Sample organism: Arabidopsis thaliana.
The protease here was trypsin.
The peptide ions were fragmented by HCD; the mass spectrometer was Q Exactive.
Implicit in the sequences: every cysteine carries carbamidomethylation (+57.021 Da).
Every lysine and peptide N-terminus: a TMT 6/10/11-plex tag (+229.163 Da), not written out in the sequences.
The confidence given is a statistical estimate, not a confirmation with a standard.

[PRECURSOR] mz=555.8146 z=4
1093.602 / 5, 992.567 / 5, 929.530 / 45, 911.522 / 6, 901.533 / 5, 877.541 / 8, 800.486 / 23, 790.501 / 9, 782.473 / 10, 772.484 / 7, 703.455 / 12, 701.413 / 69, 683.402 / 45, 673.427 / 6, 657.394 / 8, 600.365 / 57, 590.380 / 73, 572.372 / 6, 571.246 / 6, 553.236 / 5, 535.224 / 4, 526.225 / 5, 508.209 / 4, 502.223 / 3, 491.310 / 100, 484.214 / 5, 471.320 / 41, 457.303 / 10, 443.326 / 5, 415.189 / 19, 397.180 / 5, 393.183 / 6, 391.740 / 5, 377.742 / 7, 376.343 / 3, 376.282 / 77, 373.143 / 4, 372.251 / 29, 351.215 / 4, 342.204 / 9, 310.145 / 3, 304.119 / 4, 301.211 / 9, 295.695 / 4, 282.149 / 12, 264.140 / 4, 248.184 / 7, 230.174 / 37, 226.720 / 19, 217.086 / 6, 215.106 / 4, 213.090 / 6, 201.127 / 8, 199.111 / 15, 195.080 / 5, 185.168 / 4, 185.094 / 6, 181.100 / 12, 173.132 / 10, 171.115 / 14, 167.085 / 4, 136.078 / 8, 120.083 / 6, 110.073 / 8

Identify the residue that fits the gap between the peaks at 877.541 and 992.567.
They sit 115.026 apart, and that matches aspartate (D) (residue mass 115.027).

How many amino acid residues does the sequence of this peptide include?
Residues: 17.

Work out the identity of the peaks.
171.115 (internal-AV), 173.132 (internal-TV-28), 181.100 (internal-PT-18), 199.111 (internal-PT), 201.127 (internal-TV), 215.106 (internal-VD), 217.086 (internal-TD), 230.174 (tag ion), 295.695 (y3^2+), 301.211 (b1), 304.119 (internal-TDS), 372.251 (b2), 376.282 (y1), 415.189 (internal-PTTD), 443.326 (a3), 471.320 (b3), 491.310 (y2), 502.223 (internal-PTTDS), 572.372 (y3-18), 590.380 (y3), 600.365 (b4), 673.427 (a5), 683.402 (b5-18), 701.413 (b5), 772.484 (y5-18), 782.473 (b6-18), 790.501 (y5), 800.486 (b6), 877.541 (y6), 901.533 (a7), 911.522 (b7-18), 929.530 (b7), 992.567 (y7), 1093.602 (y8)

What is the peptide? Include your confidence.
AAVETVEPTTDSSIVDK (confidence 0.99)

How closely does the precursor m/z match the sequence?
Error in ppm: +15.9 (calculated m/z 555.8057).

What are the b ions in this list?
b1, b2, b3, b4, b5, b6 and b7.

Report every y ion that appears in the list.
y1, y2, y3, y5, y6, y7 and y8.